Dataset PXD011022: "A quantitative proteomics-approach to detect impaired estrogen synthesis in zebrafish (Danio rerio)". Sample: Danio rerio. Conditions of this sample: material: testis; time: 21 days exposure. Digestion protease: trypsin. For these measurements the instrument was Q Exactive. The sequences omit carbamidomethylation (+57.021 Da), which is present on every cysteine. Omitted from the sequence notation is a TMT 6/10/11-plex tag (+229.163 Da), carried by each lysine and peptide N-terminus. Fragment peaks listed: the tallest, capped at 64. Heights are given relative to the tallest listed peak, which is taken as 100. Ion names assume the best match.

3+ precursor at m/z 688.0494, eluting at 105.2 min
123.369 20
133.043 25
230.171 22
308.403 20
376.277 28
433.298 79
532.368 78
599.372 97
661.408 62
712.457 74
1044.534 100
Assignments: 133.043 = C(cam) immonium, 230.171 = whole tag, 376.277 = y1, 433.298 = y2, 532.368 = y3, 599.372 = b4, 661.408 = y4, 712.457 = b5, 1044.534 = b8
ID: ALNALCDGLMLEVGK (confidence 0.99)
Molecular formula: C84[13C]8H158N20[15N]2O26S2; Calculated monoisotopic mass: 2061.1368 Da; Error: -5.1 ppm; Intensity explained: 93%; Bond coverage: 7 of 14; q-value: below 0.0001; Protein: Enoyl-CoA hydratase, mitochondrial (echs1, Q7ZZ04); Position in protein: 58-72